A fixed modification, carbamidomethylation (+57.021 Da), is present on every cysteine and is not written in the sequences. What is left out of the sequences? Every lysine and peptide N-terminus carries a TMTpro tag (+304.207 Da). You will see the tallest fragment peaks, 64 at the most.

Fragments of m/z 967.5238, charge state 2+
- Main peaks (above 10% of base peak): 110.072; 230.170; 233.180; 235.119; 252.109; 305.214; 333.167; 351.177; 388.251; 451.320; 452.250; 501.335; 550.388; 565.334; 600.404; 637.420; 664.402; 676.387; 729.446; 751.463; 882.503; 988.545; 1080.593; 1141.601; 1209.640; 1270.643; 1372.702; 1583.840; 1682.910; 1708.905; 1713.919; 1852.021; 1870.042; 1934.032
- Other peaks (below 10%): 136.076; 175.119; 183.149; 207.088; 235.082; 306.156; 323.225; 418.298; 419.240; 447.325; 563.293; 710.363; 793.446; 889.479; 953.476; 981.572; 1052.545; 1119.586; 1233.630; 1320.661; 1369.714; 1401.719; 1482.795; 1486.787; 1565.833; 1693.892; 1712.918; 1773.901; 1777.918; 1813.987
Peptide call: M[Oxidation]IVECVMNSVK 0.99
PTMs: oxidation on M1
Formula: C70[13C]14H146N16[15N]4O24S3
Precursor error: -0.1 ppm
Explained intensity: 34%
Backbone bonds with an ion: 10 of 10
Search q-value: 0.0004
Protein match: Fatty acid-binding protein, epidermal (LOC103052764, A0A9F2R0R4)
Species: Python bivittatus
Neutral mass: 1933.033 Da
Order not fixed by the main ion series: none
Fragment ions: y1 = 451.320; y2 = 550.388; y3 = 637.420; y4 = 751.463; y5 = 882.503; y6 = 981.572; y7 = 1141.601; y8 = 1270.643; y9 = 1369.714; y10 = 1482.795; b1 = 452.250; b2 = 565.334; b3 = 664.402; b4 = 793.446; b5 = 953.476; b6 = 1052.545; b2-CH4SO = 501.335; b3-CH4SO = 600.404; b4-CH4SO = 729.446; b5-CH4SO = 889.479; b6-CH4SO = 988.545; b7-CH4SO = 1119.586; b8-CH4SO = 1233.630; b9-CH4SO = 1320.661; precursor = 1934.032; whole tag = 305.214

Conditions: This sample is of Python bivittatus origin. Sample details: material: heart ventricle tissue; mixed: pooled feeding timepoints (TMT multiplex). The protease here was trypsin. Instrument used: Q Exactive HF-X. The software merged each recognised isotope cluster into one peak at charge 1.